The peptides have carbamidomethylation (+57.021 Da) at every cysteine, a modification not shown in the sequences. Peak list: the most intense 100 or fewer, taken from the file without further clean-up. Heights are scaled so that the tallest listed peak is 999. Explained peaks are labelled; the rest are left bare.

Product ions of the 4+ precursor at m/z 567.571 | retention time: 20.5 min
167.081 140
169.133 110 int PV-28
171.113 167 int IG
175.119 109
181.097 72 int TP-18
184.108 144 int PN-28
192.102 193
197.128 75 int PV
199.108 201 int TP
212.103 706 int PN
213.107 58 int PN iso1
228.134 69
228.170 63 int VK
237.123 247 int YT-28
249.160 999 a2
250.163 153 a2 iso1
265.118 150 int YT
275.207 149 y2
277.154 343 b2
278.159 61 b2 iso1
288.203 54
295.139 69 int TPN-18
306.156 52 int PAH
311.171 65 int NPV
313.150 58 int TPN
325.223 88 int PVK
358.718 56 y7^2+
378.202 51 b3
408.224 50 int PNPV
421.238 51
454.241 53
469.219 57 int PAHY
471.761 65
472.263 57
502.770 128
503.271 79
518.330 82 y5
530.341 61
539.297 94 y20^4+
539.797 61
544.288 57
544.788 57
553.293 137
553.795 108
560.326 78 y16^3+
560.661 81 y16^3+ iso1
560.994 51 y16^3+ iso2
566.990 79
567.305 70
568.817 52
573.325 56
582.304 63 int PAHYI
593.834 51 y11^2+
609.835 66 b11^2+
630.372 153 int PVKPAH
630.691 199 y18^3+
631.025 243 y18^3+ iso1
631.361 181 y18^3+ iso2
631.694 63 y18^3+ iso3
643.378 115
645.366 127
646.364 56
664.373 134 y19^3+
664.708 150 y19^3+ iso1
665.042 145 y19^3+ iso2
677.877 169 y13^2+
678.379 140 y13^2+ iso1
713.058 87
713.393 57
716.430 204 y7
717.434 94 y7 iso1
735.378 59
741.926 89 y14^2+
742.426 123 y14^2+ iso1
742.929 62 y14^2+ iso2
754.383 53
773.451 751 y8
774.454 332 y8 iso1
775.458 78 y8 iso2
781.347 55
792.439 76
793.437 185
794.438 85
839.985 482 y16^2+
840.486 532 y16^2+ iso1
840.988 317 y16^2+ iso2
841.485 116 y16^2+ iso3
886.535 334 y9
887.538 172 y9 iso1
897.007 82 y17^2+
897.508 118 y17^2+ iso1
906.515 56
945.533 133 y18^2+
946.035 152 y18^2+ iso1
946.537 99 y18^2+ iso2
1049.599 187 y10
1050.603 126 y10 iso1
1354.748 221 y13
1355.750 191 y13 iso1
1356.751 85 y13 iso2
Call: IYTPNPVKPAHYIGPTGSVKK [0.99]
Mods: none
Formula: C106H167N27O28
Explained intensity: 81%
Backbone bonds with an ion: 14 of 20
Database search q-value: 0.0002
Protein match: Glucose-1-phosphate adenylyltransferase (glgC, A3DK82)
Species: Acetivibrio thermocellus
Order not fixed by the main ion series: P6-V7, P9-A10, P15-T16, G17-V19

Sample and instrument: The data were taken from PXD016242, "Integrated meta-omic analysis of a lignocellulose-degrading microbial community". Recorded for this sample: organism: SEM1b microbial consortium (Ruminiclostridium thermocellum, Coprothermobacter proteolyticus, Methanothermobacter thermautotrophicus and others); material: cells from culture; medium: spruce cellulose medium; time: 23 h. The peptides result from digestion with trypsin. Spectra were recorded on Q Exactive using HCD fragmentation.